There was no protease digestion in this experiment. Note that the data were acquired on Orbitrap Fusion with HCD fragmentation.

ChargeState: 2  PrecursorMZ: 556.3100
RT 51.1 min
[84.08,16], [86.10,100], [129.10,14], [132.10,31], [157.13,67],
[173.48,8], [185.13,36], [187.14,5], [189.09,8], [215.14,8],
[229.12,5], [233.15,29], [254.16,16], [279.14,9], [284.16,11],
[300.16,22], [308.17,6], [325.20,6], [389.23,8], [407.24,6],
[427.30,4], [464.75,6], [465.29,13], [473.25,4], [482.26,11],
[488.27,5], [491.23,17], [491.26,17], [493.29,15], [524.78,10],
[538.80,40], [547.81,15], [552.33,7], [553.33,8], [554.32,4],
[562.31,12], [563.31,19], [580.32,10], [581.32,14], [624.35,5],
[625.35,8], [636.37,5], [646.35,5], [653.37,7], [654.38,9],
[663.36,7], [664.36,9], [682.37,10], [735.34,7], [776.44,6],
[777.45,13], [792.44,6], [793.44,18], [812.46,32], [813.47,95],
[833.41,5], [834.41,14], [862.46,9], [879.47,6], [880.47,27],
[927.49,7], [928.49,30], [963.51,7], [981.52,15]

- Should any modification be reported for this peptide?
  Negative.

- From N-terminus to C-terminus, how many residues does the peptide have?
  Peptide length = 11 residues.

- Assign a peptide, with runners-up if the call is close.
  - ALDPRAPASTL (0.99)

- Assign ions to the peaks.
  132.10: y1; 233.15: y2; 488.27: y5; 812.46: y8; 927.49: y9; 185.13: b2; 300.16: b3; 624.35: b6; 792.44: b8; 879.47: b9; 215.14: y2-H2O; 157.13: a2; 325.20: internal-PRA; 493.29: internal-PRAPA; 580.32: internal-PRAPAS; 86.10: immonium L/I

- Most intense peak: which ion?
  m/z 86.10 corresponds to immonium L/I, i.e. the immonium ion of leucine or isoleucine.

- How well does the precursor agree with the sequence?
  Theoretical m/z = 556.3089, thus error = +1.9 ppm.